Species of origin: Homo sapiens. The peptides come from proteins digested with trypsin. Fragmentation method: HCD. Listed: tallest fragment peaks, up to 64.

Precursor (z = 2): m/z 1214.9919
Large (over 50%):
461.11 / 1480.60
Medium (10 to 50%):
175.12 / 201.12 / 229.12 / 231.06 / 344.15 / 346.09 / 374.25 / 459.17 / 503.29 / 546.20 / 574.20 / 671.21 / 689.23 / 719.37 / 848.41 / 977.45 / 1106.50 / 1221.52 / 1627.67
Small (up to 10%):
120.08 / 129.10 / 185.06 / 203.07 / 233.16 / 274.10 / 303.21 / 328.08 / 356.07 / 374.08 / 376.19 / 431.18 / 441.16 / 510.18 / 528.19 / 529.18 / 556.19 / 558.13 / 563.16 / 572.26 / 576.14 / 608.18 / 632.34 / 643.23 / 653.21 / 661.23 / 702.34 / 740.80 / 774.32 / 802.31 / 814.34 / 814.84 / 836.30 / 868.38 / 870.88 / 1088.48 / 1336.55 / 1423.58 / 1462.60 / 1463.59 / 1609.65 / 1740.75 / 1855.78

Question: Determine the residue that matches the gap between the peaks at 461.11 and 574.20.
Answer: The difference is 113.09, which corresponds to leucine or isoleucine (L/I), residue mass 113.08.

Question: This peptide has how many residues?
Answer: Number of residues: 21.

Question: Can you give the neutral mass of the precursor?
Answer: First m/z − 1.00728, then × 2: 2427.969 Da.

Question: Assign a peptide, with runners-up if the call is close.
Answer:
  DDDDIDLFGSDDEEESEEAKR [almost certain, 99%]

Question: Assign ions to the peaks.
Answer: immonium F = 120.08; y1 = 175.12; internal-DI-CO = 201.12; a2 = 203.07; internal-DI = 229.12; b2 = 231.06; y2 = 303.21; b3-H2O = 328.08; internal-DDI = 344.15; b3 = 346.09; y3 = 374.25; internal-DLF = 376.19; internal-DDDI = 459.17; b4 = 461.11; y4 = 503.29; a5 = 546.20; b5-H2O = 556.19; b5 = 574.20; y5 = 632.34; a6 = 661.23; b6-H2O = 671.21; b6 = 689.23; y6-NH3 = 702.34; y6 = 719.37; y13^2+ = 740.80; a7 = 774.32; b7 = 802.31; y14^2+ = 814.34; y14^2+ 13C = 814.84; y7 = 848.41; y15^2+ = 870.88; y8 = 977.45; y9-H2O = 1088.48; y9 = 1106.50; y10 = 1221.52; y11 = 1336.55; y12 = 1423.58; y13-H2O = 1462.60; y13-NH3 = 1463.59; y13 = 1480.60; y14-H2O = 1609.65; y14 = 1627.67; y15 = 1740.75; y16 = 1855.78

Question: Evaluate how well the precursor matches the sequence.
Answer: The theoretical m/z is 1214.9910, which gives an error of +0.8 ppm.

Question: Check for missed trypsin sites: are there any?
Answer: 1 found, after K20.

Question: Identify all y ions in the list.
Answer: y1, y2, y3, y4, y5, y6, y7, y8, y9, y10, y11, y12, y13, y14, y15 and y16.

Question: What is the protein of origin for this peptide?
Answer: Elongation factor 1-beta (EEF1B2, P24534), residues 97 to 117.